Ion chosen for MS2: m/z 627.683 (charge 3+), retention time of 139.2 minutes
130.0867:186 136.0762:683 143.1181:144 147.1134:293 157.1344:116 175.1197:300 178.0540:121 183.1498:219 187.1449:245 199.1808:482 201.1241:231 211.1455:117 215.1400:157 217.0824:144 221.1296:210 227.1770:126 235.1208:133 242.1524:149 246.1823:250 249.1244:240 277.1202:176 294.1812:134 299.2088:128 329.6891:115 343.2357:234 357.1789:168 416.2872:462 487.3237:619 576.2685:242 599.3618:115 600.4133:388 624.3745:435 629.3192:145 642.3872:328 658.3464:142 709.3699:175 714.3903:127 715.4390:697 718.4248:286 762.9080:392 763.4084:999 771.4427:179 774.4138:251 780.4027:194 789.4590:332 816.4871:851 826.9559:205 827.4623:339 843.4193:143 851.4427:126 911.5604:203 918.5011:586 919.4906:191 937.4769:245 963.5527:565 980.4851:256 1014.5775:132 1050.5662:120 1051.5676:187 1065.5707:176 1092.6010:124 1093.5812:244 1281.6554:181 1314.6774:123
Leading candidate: KTLPTTFEFTDIAGIVK - 85%; else KTIPTTFEFTDIAGIVK - 15%
I/L variants: identical fragment masses.
Calculated monoisotopic mass: 1880.0295 Da
Explained intensity: 53%
Order not shown by the fragments: K1-L3, P4-T6, G14-I15
Matched peaks, taking the likeliest candidate:
- 130.0867: y1-17
- 147.1134: y1
- 183.1498: int. LP-28
- 187.1449: int. TL-28
- 211.1455: int. LP
- 215.1400: int. TL
- 217.0824: int. TD
- 221.1296: int. TF-28
- 242.1524: int. IAG
- 246.1823: y2
- 249.1244: int. TF
- 277.1202: int. FE
- 343.2357: b3
- 357.1789: int. DIAG
- 416.2872: y4
- 487.3237: y5
- 576.2685: int. PTTFE
- 600.4133: y6
- 624.3745: b6-18
- 642.3872: b6
- 715.4390: y7
- 771.4427: b7-18
- 789.4590: b7
- 816.4871: y8
- 918.5011: b8
- 963.5527: y9
- 1065.5707: b9
- 1092.6010: y10
- 1281.6554: b11

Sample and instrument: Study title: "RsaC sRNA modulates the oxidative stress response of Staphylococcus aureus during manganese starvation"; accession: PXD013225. Origin (species): Staphylococcus aureus. Conditions of this sample: material: cytoplasmic proteins; method: label-free nanoLC-MS/MS. Digestion was done with trypsin.